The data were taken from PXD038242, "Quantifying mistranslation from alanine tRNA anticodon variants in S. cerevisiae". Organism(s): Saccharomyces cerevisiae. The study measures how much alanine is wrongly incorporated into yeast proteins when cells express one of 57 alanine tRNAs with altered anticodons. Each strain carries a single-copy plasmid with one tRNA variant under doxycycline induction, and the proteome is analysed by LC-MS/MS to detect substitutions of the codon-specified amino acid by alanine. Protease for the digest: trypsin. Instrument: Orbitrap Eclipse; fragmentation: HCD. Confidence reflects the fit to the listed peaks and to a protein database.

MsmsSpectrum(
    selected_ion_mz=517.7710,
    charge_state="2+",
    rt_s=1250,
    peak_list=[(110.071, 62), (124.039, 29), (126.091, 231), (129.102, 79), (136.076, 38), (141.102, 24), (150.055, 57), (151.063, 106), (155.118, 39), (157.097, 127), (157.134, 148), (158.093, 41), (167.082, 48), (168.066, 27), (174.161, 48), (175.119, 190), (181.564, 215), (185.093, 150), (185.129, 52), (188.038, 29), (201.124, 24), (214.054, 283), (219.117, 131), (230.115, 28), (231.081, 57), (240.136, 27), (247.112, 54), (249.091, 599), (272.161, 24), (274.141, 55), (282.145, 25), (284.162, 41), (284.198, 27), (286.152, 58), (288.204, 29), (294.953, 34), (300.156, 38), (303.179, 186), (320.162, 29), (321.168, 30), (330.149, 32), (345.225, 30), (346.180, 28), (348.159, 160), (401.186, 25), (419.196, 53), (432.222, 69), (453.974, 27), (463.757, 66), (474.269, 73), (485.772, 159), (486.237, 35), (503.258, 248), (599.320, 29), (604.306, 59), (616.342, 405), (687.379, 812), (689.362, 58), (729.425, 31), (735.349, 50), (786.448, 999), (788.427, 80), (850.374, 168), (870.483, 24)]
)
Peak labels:
| m/z | ion |
|---|---|
| 175.119 | y1 |
| 303.179 | y2 |
| 432.222 | y3 |
| 503.258 | y4 |
| 616.342 | y5 |
| 687.379 | y6 |
| 786.448 | y7 |
| 249.091 | b2 |
| 348.159 | b3 |
| 419.196 | b4 |
| 158.093 | y1-NH3 |
| 286.152 | y2-NH3 |
| 599.320 | y5-NH3 |
| 185.093 | b2-CH4SO |
| 231.081 | b2-H2O |
| 284.162 | b3-CH4SO |
| 330.149 | b3-H2O |
| 401.186 | b4-H2O |
| 320.162 | a3 |
| 485.772 | parent-CH4SO^2+ |
| 157.134 | internal-AL-CO |
| 185.129 | internal-AL |
| 219.117 | internal-M[Oxidation]V-CO |
| 247.112 | internal-M[Oxidation]V |
| 284.198 | internal-VAL |
Peptide candidates: {"TM[Oxidation]VALAEQR": 0.99}
Precursor error: +4.7 ppm; Matched intensity: 66%; Bonds covered: 7 of 8; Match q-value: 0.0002; From protein: General amino-acid permease GAP1 (GAP1, P19145); Organism: Saccharomyces cerevisiae; Order taken from the database: T1-M2